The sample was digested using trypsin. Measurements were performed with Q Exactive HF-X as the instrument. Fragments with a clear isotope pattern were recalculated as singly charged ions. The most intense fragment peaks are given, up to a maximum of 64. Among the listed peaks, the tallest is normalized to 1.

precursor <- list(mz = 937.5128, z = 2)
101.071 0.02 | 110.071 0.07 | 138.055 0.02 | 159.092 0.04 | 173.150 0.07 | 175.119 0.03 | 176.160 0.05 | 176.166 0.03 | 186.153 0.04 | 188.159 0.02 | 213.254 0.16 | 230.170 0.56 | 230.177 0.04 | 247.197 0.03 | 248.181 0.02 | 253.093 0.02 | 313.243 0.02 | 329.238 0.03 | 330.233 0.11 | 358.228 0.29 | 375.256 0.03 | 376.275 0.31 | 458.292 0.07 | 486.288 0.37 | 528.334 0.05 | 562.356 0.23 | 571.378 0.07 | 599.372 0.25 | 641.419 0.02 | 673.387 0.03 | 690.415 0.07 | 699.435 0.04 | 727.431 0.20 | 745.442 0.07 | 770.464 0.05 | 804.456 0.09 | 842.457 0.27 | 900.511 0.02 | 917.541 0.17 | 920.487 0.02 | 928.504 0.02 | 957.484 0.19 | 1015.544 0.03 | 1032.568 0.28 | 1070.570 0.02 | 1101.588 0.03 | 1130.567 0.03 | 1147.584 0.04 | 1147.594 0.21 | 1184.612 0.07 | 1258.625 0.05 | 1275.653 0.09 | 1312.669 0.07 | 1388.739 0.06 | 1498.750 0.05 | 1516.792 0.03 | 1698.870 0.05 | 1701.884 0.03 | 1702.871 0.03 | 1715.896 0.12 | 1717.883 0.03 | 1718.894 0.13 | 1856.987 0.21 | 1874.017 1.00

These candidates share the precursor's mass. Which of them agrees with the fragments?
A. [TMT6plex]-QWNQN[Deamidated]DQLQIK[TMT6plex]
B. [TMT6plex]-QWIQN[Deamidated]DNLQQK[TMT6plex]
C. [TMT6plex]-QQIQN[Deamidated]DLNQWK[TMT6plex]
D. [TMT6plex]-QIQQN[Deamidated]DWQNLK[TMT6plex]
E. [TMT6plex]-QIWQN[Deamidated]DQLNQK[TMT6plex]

C, which is [TMT6plex]-QQIQN[Deamidated]DLNQWK[TMT6plex]. Number of matched b and y ions: 4 for A, 4 for B, 20 for C, 12 for D and 4 for E.

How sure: 99%
Annotated peaks: 101.071 is Imm-Q, 159.092 is Imm-W, 230.170 is tag ion, 330.233 is a1, 358.228 is b1, 376.275 is y1, 458.292 is a2, 486.288 is b2, 562.356 is y2, 571.378 is a3, 599.372 is b3, 673.387 is y3-NH3, 690.415 is y3, 699.435 is a4, 727.431 is b4, 804.456 is y4, 842.457 is b5, 900.511 is y5-NH3, 917.541 is y5, 928.504 is p-H2O(2+), 957.484 is b6, 1015.544 is y6-NH3, 1032.568 is y6, 1070.570 is b7, 1130.567 is y7-NH3, 1147.594 is y7, 1184.612 is b8, 1258.625 is y8-NH3, 1275.653 is y8, 1312.669 is b9, 1388.739 is y9, 1498.750 is b10, 1516.792 is y10, 1874.017 is p